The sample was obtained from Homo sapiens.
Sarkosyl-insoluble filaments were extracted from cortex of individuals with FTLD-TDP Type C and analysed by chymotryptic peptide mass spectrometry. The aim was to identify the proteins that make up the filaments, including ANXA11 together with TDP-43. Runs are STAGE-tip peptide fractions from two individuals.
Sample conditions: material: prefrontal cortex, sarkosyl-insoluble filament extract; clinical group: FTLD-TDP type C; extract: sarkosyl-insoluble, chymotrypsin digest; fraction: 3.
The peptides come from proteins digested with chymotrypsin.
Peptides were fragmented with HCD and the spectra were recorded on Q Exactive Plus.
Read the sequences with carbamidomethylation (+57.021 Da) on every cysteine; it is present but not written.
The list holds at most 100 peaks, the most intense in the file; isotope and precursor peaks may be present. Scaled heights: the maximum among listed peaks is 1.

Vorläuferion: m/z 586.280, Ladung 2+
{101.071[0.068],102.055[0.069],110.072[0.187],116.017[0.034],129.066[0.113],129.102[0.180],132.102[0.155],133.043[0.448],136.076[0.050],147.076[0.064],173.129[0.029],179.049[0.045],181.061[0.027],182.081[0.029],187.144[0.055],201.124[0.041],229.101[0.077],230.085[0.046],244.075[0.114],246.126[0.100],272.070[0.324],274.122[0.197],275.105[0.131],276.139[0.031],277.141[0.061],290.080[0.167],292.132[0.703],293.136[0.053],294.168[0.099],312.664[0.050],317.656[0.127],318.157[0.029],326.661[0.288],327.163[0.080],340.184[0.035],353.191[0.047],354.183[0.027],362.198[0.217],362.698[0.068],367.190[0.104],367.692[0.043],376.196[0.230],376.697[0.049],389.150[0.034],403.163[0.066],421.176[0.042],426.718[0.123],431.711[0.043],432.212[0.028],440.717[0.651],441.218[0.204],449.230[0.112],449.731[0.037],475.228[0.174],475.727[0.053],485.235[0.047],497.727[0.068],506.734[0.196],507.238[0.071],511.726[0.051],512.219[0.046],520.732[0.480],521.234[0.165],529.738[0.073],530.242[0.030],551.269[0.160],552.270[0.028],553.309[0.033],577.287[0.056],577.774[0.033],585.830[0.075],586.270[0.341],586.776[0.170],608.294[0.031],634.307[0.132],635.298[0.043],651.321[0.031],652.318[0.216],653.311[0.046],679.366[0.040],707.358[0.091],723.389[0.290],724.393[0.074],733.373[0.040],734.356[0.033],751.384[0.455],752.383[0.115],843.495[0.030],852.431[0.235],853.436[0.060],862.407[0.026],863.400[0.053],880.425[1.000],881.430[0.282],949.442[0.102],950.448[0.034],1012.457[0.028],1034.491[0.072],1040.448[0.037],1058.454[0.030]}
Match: HRQETVECL
Match confidence: almost certain
Elemental formula: C47H78N16O17S
Monoisotopic mass: 1170.5452 Da
Bonds covered: 7 of 8
Residues the ladder does not order: Q3-E4
Peaks accounted for:
| m/z | ion |
|---|---|
| 880.425 | b7 |
| 292.132 | y2 |
| 440.717 | b7^2 |
| 520.732 | b8^2 |
| 751.384 | b6 |
| 133.043 | immonium C(cam) |
| 272.070 | int(EC-18) |
| 723.389 | a6 |
| 326.661 | b5^2 |
| 881.430 | b7+i |
| 852.431 | a7 |
| 376.196 | b6^2 |
| 652.318 | b5 |
| 441.218 | b7^2+i |
| 274.122 | y2-18 |
| 110.072 | immonium H |
| 290.080 | int(EC) |
| 521.234 | b8^2+i |
| 551.269 | b4 |
| 132.102 | y1 |
| 634.307 | b5-18 |
| 317.656 | b5-18^2 |
| 752.383 | b6+i |
| 367.190 | b6-18^2 |
| 294.168 | b2 |
| 327.163 | b5^2+i |
| 724.393 | a6+i |
| 1034.491 | y8 |
| 102.055 | immonium E |
| 101.071 | immonium Q |
| 403.163 | y3-18 |
| 277.141 | b2-17 |
| 853.436 | a7+i |
| 293.136 | y2+i |
| 863.400 | b7-17 |
| 511.726 | b8-18^2 |
| 376.697 | b6^2+i |
| 512.219 | b8-17^2 |
| 431.711 | b7-18^2 |
| 367.692 | b6-18^2+i |
| 421.176 | y3 |
| 201.124 | int(TV) |
| 733.373 | b6-18 |
| 1040.448 | b8 |
| 389.150 | int(VEC) |
| 734.356 | b6-17 |
| 276.139 | b4^2 |
| 173.129 | int(TV-28) |
| 318.157 | b5-18^2+i |
| 432.212 | b7-18^2+i |
| 1012.457 | a8 |
| 552.270 | b4+i |
| 862.407 | b7-18 |